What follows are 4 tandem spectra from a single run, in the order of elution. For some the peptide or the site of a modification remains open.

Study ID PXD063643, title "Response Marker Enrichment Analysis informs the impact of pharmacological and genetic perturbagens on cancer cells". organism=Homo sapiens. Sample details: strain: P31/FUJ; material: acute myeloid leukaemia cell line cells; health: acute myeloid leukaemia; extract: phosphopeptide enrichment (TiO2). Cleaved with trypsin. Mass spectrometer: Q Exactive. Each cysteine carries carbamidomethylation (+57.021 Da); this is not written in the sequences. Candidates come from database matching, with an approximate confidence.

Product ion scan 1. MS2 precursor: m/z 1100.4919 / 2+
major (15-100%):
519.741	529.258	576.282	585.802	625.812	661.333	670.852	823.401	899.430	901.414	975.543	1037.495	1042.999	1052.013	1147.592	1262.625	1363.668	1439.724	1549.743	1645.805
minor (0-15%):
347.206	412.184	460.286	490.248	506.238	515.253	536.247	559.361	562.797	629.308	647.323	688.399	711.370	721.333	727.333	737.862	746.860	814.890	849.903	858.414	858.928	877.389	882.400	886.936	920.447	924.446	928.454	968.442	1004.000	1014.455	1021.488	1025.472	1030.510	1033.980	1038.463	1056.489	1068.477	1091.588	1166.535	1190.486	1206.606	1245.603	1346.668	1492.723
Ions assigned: 1363.668 y(13), 1262.625 y(12), 1645.805 y(16), 1147.592 y(11), 823.401 y(16)++, 975.543 y(9), 460.286 y(4), 347.206 y(3), 858.414 y(17)-NH3++, 814.890 y(16)-NH3++, 1245.603 y(12)-NH3, 1346.668 y(13)-NH3, 559.361 y(5), 688.399 y(6), 737.862 y(14)-NH3++
Assignment: S(+79.97)QATSPGQTN(+0.98)GDSSLEVLATR - 75%; else another sequence or form - 25%

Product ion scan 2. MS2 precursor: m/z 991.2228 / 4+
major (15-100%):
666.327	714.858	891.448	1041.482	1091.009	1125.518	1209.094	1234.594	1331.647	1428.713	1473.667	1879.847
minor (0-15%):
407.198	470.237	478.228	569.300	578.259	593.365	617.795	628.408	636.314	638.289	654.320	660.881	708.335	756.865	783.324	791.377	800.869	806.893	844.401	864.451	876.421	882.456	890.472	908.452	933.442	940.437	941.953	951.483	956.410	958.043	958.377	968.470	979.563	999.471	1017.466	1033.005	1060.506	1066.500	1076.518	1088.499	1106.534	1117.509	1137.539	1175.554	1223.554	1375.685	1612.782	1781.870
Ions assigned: 714.858 y(14)++, 1331.647 y(13), 1234.594 y(12), 1428.713 y(14), 666.327 y(13)++, 1879.847 b(17), 1091.009 b(20)++, 1473.667 b(13), 891.448 b(17)-H3PO4++, 951.483 y(9), 1137.539 y(11), 617.795 y(12)++, 1375.685 b(13)-H3PO4, 940.437 b(17)++, 1781.870 b(17)-H3PO4, 1066.500 y(10), 864.451 y(8), 1612.782 y(16), 470.237 internal PGFPA, 1017.466 b(19)++, 593.365 b(6)-H3PO4, 1223.554 b(23)++, 806.893 y(16)++, 968.470 b(19)-H3PO4++, 478.228 internal PPPAD, 1033.005 y(21)-NH3++, 578.259 b(5)
Assignment: SLS(+79.97)PILPGRHS(+79.97)PAPPPDPGFPAPSPPPADSPSEGFSLK via the M+1 peak - 80%; else S(+79.97)LSPILPGRHS(+79.97)PAPPPDPGFPAPSPPPADSPSEGFSLK via the M+1 peak - 10%

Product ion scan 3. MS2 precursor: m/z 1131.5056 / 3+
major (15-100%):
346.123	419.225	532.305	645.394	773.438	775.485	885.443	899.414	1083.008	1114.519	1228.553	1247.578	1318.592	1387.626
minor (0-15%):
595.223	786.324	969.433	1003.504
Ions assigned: 419.225 y(4), 532.305 y(5), 1247.578 y(11), 1114.519 b(11)-H2O, 1387.626 y(13)-H3PO4, 645.394 y(6), 773.438 y(7), 1228.553 b(12)-NH3, 1318.592 y(12), 899.414 b(9)-H2O, 1003.504 y(9), 786.324 b(8)-H2O
Assignment: QDLSEGSSISQLSFAEDIS(+79.97)ADEDDQILSQGK - 45%; else QDLSEGSSISQLS(+79.97)FAEDISADEDDQILSQGK - 10%; else QDLS(+79.97)EGSSISQLSFAEDISADEDDQILSQGK - 10%; else QDLSEGS(+79.97)SISQLSFAEDISADEDDQILSQGK - 10%; else another sequence or form - 25%

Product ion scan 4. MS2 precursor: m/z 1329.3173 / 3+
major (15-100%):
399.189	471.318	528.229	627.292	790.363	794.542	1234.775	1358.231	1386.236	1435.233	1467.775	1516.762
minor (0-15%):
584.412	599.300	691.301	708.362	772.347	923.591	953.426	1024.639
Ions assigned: 1234.775 y(11), 1386.236 y(25)-H3PO4++, 794.542 y(7), 1516.762 y(26)++, 1467.775 y(26)-H3PO4++, 1435.233 y(25)++, 528.229 internal PTAEE, 399.189 internal PTAE, 1024.639 y(9), 953.426 b(8), 923.591 y(8), 584.412 y(5)
Assignment: YYPTAEEVYGPEVETIVQEEDT(+79.97)QPLTEPIIKPVK via the M+1 peak - 30%; else YYPTAEEVYGPEVET(+79.97)IVQEEDTQPLTEPIIKPVK via the M+1 peak - 30%; else another sequence or form - 40%